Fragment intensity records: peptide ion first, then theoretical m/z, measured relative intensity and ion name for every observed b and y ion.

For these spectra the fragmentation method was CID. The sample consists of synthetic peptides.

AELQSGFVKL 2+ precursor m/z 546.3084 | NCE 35
201.087 26 b2+
260.197 62 y2+
314.171 17 b3+
359.265 13 y3+
442.230 21 b4+
446.269 58 y8++
480.761 33 b9++
506.334 8 y4+
510.790 5 y9++
529.262 14 b5+
563.355 20 y5+
586.283 6 b6+
650.387 55 y6+
733.352 14 b7+
778.446 35 y7+
832.420 100 b8+
891.530 51 y8+
960.515 25 b9+

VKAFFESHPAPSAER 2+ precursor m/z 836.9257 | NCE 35
375.199 4 y3+
522.269 2 b9++
559.283 22 y5+
593.345 2 b5+
614.291 3 y11++
630.321 5 y6+
687.826 12 y12++
722.387 7 b6+
723.344 19 y13++
727.373 100 y7+
787.392 10 y14++
809.419 6 b7+
864.432 20 y8+
946.478 44 b8+
951.464 24 y9+
1043.531 2 b9+
1080.507 14 y10+
1114.568 13 b10+
1227.575 13 y11+
1374.644 4 y12+
1445.681 4 y13+
1498.733 5 b14+

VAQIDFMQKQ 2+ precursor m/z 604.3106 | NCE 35
171.113 1 b2+
275.171 49 y2+
299.171 50 b3+
341.173 3 y5++
398.687 3 y6++
403.230 23 y3+
412.255 26 b4+
455.229 4 y7++
519.258 79 y8++
527.282 24 b5+
531.276 35 b9++
534.270 35 y4+
554.776 23 y9++
674.351 26 b6+
681.339 40 y5+
796.366 100 y6+
805.391 37 b7+
909.450 71 y7+
933.450 76 b8+
1037.508 19 y8+
1061.545 78 b9+
1108.546 4 y9+

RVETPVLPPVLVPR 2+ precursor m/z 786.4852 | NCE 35
256.177 2 b2+
272.172 6 y2+
371.240 2 y3+
385.219 14 b3+
389.253 2 y7++
398.240 1 b7++
446.766 5 b8++
484.324 3 y4+
486.267 8 b4+
495.329 4 y9++
543.855 1 y10++
544.827 5 b10++
583.320 2 b5+
601.369 3 b11++
650.903 4 b12++
658.900 2 y12++
680.445 12 y6+
682.388 7 b6+
699.429 3 b13++
708.435 1 y13++
777.498 100 y7+
795.472 25 b7+
890.582 6 y8+
892.525 2 b8+
989.651 3 y9+
1086.703 32 y10+
1088.646 12 b10+
1187.751 28 y11+
1201.730 10 b11+
1300.799 20 b12+
1316.794 6 y12+
1397.851 3 b13+
1415.862 10 y13+